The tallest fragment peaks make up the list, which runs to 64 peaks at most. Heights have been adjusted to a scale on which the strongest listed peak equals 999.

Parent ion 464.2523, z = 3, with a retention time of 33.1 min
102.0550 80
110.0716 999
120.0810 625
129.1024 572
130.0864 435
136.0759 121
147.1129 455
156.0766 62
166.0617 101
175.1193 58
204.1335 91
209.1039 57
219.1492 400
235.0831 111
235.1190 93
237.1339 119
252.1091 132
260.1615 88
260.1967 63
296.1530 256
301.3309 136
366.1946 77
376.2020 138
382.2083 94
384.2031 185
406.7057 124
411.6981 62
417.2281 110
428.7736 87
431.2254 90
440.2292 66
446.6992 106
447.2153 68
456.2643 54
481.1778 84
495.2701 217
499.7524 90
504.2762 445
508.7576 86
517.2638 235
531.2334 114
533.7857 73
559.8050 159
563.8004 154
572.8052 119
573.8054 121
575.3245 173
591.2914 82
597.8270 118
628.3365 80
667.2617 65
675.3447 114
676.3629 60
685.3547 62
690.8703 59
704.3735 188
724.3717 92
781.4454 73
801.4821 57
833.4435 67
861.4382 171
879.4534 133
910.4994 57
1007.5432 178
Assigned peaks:
| m/z | ion |
|---|---|
| 147.1129 | y1 |
| 781.4454 | y6 |
| 910.4994 | y7 |
| 1007.5432 | y8 |
| 504.2762 | y8++ |
| 572.8052 | y9++ |
| 382.2083 | y9+++ |
| 384.2031 | b3 |
| 129.1024 | y1-H2O |
| 130.0864 | y1-NH3 |
| 495.2701 | y8-H2O++ |
| 563.8004 | y9-H2O++ |
| 366.1946 | b3-H2O |
| 219.1492 | a2 |
| 235.1190 | int(HP) |
| 237.1339 | int(VH) |
| 102.0550 | imm. E |
| 110.0716 | imm. H |
| 120.0810 | imm. F |
Candidate: FVHPEMRPLHK - confident
Modifications: none
Formula: C64H99N19O14S
Monoisotopic mass: 1389.7340 Da
Source protein: Dedicator of cytokinesis protein 3 (Dock3, Q8CIQ7)
Residues: 1600-1610
Stretches of unproven order: F1-V2, M6-H10

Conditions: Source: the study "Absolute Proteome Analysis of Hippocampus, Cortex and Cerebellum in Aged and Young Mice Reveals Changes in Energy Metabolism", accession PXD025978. Sample organism: Mus musculus. Digested with trypsin. These are HCD spectra acquired on Q Exactive HF.